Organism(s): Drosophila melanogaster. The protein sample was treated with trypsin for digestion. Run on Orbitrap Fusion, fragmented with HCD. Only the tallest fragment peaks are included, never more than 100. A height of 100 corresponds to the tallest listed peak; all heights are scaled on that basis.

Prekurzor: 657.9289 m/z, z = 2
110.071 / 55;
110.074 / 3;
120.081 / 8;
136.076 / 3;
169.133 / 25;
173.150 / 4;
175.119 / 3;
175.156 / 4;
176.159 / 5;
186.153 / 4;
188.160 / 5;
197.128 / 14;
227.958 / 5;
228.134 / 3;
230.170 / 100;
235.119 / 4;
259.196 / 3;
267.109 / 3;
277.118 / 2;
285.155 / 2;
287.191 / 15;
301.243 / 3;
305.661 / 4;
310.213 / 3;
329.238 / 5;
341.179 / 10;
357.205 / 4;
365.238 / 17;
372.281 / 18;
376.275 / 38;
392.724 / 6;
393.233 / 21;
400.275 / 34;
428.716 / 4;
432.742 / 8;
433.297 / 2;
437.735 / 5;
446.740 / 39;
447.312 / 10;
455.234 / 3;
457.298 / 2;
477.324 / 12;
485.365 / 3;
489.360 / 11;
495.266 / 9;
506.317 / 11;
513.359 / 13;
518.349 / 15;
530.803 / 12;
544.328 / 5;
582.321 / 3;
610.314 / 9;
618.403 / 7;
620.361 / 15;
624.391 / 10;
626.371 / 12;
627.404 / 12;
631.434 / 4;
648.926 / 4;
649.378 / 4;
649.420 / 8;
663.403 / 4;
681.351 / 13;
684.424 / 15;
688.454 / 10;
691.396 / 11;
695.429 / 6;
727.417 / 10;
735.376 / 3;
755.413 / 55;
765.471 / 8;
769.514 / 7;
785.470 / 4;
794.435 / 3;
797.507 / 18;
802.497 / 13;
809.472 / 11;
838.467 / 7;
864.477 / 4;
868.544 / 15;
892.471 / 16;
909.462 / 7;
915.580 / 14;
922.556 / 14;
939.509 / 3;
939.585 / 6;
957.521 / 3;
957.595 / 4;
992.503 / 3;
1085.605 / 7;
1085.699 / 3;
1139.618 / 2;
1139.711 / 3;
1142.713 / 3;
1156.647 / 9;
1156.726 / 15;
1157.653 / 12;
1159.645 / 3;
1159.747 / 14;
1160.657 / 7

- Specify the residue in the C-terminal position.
  K, that is, lysine.

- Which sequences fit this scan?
  (tmt)-GILNGLAAK(tmt)
Probability correct: 99%

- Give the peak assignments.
  230.170 = whole tag, 259.196 = a1, 285.155 = int LNG, 287.191 = b1, 372.281 = a2, 376.275 = y1, 400.275 = b2, 447.312 = y2, 485.365 = a3, 506.317 = y8-NH3++, 513.359 = b3, 518.349 = y3, 627.404 = b4, 631.434 = y4, 648.926 = parent-H2O++, 649.420 = parent-NH3++, 684.424 = b5, 688.454 = y5, 769.514 = a6, 785.470 = y6-NH3, 797.507 = b6, 802.497 = y6, 868.544 = b7, 915.580 = y7, 922.556 = b8-NH3, 939.585 = b8

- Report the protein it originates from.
  ATP-dependent RNA helicase abstrakt (abs, Q9V3C0), residues 187 to 195.

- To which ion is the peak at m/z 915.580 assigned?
  The ion y7 gives the peak at m/z 915.580; it corresponds to the last 7 residues (LNGLAAK), charge 1+.